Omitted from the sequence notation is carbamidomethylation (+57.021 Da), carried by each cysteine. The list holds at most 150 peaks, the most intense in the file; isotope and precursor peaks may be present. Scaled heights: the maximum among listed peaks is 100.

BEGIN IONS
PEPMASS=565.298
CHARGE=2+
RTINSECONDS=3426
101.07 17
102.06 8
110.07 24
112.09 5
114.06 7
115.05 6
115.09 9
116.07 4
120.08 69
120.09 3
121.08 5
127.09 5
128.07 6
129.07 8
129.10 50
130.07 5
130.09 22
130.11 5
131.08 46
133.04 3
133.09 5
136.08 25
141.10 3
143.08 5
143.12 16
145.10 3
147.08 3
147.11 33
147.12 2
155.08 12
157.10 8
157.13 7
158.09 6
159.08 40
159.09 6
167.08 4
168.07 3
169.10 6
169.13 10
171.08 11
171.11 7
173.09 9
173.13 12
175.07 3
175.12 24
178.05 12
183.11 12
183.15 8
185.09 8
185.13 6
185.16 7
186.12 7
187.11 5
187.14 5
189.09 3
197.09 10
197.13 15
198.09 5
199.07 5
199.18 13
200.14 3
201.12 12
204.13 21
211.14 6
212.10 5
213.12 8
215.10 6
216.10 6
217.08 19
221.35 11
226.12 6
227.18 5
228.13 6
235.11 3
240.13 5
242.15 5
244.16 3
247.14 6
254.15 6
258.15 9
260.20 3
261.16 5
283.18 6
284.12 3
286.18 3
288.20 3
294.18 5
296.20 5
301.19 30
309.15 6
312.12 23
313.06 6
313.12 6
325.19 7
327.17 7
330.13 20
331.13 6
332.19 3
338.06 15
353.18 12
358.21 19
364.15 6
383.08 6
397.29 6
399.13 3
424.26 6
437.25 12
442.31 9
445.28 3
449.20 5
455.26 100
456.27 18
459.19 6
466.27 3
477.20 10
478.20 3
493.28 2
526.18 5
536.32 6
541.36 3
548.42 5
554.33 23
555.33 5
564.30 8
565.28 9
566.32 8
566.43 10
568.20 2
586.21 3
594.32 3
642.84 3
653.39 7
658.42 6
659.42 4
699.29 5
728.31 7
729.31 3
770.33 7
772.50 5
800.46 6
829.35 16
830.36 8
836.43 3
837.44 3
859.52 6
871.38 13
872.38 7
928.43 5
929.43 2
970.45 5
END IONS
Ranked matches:
1. (+42.01)-ATDFVVPGPGK 0.99
Modifications: acetylation on the N-terminus
Monoisotopic mass: 1128.5815 Da
Explained intensity: 38%
Bonds covered: 10 of 10
Protein: Isocitrate dehydrogenase [NADP] cytoplasmic (IDH1, O75874)
Stretches of unproven order: none
Fragment annotation: 147.11 [y1]; 204.13 [y2]; 301.19 [y3]; 358.21 [y4]; 455.26 [y5]; 228.13 [y5^2]; 554.33 [y6]; 653.39 [y7]; 800.46 [y8]; 114.06 [b1]; 215.10 [b2]; 330.13 [b3]; 477.20 [b4]; 129.10 [y1-H2O]; 130.09 [y1-NH3]; 186.12 [y2-H2O]; 283.18 [y3-H2O]; 197.09 [b2-H2O]; 312.12 [b3-H2O]; 459.19 [b4-H2O]; 187.11 [a2]; 449.20 [a4]; 212.10 [GPG internal]; 254.15 [VPG internal]; 296.20 [VVP internal]; 309.15 [PGPG internal]; 364.15 [TDF internal]; 120.08 [immonium F]; 121.08 [immonium F isotope]; 130.11 [y1-H2O isotope]; 456.27 [y5 isotope]; 478.20 [b4 isotope]; 555.33 [y6 isotope]

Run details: Origin (species): Homo sapiens. Sample conditions: material: liver tissue; method: LC-MS/MS, Q Exactive HF. Cleavage enzyme: trypsin. The method of fragmentation was HCD.